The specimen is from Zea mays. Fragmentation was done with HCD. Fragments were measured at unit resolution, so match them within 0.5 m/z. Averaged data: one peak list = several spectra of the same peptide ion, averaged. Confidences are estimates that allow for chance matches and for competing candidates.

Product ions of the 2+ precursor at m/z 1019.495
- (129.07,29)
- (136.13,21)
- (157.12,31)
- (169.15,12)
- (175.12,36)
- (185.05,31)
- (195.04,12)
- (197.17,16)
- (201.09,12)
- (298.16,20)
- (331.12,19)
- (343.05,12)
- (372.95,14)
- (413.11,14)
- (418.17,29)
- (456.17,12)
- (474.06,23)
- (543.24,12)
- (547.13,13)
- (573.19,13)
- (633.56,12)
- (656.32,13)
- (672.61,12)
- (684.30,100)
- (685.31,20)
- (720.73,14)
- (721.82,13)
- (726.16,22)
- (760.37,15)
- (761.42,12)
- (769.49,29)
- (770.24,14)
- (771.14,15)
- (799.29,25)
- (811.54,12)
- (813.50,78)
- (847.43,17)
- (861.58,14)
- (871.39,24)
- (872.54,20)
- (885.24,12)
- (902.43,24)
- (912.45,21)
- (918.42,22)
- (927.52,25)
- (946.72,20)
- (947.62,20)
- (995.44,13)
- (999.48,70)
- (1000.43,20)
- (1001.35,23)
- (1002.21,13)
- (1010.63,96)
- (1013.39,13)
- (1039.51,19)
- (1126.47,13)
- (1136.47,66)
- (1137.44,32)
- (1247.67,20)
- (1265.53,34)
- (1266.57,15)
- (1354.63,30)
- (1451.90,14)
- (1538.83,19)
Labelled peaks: 175.12 y1+ +R | 331.12 y3+ +GV | 418.17 y4+ +S | 547.13 y5+ +E | 684.30 y6+ +H | 799.29 y7+ +D | 912.45 y8+ +L | 999.48 y9+ +S | 1136.47 y10+ +H | 1265.53 y11+ +E | 1538.83 y14+ +SSV | 813.50 y15++ +S | 927.52 y17++ +ID | 185.05 b2+ +AL | 298.16 b3+ +I | 413.11 b4+ +D | 902.43 b9+ | 1039.51 b10+ +H | 1126.47 b11+ +S | 1354.63 b13+ +LD | 656.32 b7-H2O+ | 157.12 a2+ | 1010.63 prec-H2O++ | 685.31 y6+ isotope | 1000.43 y9+ isotope | 1137.44 y10+ isotope | 1266.57 y11+ isotope
Putative peptide: ALIDSSSVEHSLDHESGVR (secure, 99%)
Formula: C84H136N26O33
Calculated mass: 2036.9763 Da
Cleavages seen: 14 of 18